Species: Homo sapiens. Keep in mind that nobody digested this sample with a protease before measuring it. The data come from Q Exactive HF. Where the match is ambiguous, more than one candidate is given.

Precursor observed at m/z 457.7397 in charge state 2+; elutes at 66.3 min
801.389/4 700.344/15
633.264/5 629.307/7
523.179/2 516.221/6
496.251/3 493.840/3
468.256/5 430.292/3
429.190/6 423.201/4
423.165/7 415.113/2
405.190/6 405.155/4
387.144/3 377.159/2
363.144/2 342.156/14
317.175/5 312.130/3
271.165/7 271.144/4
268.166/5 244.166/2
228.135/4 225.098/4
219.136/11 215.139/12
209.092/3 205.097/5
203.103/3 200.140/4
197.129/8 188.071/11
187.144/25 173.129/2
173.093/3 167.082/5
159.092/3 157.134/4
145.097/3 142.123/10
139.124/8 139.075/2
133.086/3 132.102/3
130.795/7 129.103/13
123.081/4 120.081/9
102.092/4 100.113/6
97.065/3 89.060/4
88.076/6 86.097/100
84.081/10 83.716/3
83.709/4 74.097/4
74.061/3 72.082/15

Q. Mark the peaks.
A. 74.06 (immonium T), 86.10 (immonium L/I), 145.10 (internal-TA-CO), 159.09 (immonium W), 173.09 (internal-TA), 187.14 (a2), 197.13 (b2-H2O), 205.10 (y1), 215.14 (b2), 225.10 (internal-SH), 268.17 (b3-H2O), 312.13 (internal-SSH), 342.16 (y2), 429.19 (y3), 516.22 (y4), 629.31 (y5), 700.34 (y6), 801.39 (y7)

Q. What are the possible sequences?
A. ITALSSHW - 99%

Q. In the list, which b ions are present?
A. b2.

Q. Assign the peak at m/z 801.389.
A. At m/z 801.389 the ion is y7, which denotes the last 7 residues (TALSSHW), charge 1+.

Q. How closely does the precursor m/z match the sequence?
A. The calculated m/z is 457.7402, so the error is -1.0 ppm.